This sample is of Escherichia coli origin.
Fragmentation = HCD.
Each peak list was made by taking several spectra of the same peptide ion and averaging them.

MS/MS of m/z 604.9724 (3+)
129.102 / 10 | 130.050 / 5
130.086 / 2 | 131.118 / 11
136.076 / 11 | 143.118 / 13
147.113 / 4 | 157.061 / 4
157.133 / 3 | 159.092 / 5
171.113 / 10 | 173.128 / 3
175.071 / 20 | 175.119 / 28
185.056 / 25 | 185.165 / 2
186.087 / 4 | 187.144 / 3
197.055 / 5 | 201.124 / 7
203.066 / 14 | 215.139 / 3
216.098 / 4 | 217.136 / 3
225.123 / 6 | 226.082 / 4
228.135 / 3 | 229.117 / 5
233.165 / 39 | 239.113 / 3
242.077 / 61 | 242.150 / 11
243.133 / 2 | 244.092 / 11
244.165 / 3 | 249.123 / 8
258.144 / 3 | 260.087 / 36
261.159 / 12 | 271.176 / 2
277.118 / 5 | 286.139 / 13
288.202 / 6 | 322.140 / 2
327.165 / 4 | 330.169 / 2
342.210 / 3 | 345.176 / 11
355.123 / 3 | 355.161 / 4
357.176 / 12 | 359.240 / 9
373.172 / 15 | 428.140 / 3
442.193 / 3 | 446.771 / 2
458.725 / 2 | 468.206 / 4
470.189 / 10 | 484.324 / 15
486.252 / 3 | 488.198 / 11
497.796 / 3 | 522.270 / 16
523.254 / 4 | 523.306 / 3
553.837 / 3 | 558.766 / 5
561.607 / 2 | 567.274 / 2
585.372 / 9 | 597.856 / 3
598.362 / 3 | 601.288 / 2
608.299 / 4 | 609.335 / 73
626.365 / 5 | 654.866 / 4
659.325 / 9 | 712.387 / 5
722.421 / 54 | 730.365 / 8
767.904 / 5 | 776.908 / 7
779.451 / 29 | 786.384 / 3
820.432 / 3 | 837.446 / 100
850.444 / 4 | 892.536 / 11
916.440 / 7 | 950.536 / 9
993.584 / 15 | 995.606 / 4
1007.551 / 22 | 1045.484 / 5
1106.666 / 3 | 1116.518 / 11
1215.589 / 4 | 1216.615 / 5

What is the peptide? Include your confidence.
{"IQNELVAEWAHPYSR": 0.99}

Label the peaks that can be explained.
ion	m/z
immonium Y	136.076
immonium W	159.092
y1	175.119
b2-NH3	225.123
b2	242.150
y5++	330.169
y6-NH3++	357.176
y7++	458.725
b4-NH3	468.206
y4	522.270
y8++	523.254
y9++	558.766
y14+++	567.274
y10++	608.299
y5	659.325
y6	730.365
y13++	786.384
y7	916.440
y8	1045.484
y9	1116.518
y10	1215.589